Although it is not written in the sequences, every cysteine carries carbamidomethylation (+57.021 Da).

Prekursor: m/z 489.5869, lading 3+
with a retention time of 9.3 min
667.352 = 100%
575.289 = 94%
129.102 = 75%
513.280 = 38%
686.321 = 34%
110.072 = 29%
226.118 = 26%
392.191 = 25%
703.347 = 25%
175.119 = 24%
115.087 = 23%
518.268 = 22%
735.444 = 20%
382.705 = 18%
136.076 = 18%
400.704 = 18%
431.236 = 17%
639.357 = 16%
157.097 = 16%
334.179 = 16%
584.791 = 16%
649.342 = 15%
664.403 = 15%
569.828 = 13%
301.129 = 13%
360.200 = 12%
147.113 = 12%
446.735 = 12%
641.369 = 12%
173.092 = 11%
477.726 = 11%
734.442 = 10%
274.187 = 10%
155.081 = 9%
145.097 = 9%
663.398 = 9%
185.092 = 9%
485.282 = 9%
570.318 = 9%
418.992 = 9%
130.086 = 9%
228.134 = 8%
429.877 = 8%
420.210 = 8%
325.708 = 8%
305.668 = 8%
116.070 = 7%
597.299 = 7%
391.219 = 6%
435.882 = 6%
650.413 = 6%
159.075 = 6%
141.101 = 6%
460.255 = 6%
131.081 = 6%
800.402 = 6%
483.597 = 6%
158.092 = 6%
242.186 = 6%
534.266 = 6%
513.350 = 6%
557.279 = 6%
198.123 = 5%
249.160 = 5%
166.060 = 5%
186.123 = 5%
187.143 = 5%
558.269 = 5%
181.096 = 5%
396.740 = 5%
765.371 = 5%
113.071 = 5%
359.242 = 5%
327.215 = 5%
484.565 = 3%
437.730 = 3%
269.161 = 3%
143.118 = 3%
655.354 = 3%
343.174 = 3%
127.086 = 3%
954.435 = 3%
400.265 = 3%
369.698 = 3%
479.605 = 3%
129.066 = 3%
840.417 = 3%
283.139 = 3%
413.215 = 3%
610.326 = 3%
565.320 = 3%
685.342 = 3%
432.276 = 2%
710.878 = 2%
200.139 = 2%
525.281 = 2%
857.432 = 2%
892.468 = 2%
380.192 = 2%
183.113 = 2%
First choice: GLRGEPGPQGSAGQR (99%)
Modifications: none
Formula: C59H99N23O21
Share of listed intensity explained: 54%
From protein: EMI domain-containing protein 1 (EMID1, Q96A84)
Species: Homo sapiens
Precursor neutral mass: 1465.739 Da
Peak annotations:
  127.09 internal PG-CO
  129.07 internal AG
  131.08 internal SA-CO
  143.12 a2
  155.08 internal PG
  158.09 y1-NH3
  159.08 internal SA
  175.12 y1
  198.12 internal PQ-CO
  226.12 internal PQ
  283.14 internal GPQ
  305.67 b6++
  327.22 b3
  334.18 b7++
  343.17 y3-NH3
  360.20 y3
  380.19 internal PGPQ
  382.71 b8++
  392.19 y8-NH3++
  400.70 y8++
  420.21 y9-H2O++
  431.24 y4
  437.73 b9-H2O++
  446.74 b9++
  485.28 a5
  513.28 b5
  518.27 y5
  557.28 y6-H2O
  558.27 y6-NH3
  575.29 y6
  610.33 b6
  639.36 a7
  649.34 b7-H2O
  667.35 b7
  685.34 y7-H2O
  686.32 y7-NH3
  703.35 y7
  800.40 y8
  857.43 y9
  892.47 b9

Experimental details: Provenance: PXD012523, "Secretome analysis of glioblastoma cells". The sample comes from Homo sapiens. Sample details: strain: LN308 glioblastoma cell line; material: conditioned medium (secretome); medium: serum-free DMEM; extract: ethanol-precipitated proteins, tryptic digest. The digest was prepared with trypsin. The mass spectrometer used was Q Exactive, with HCD as the fragmentation method.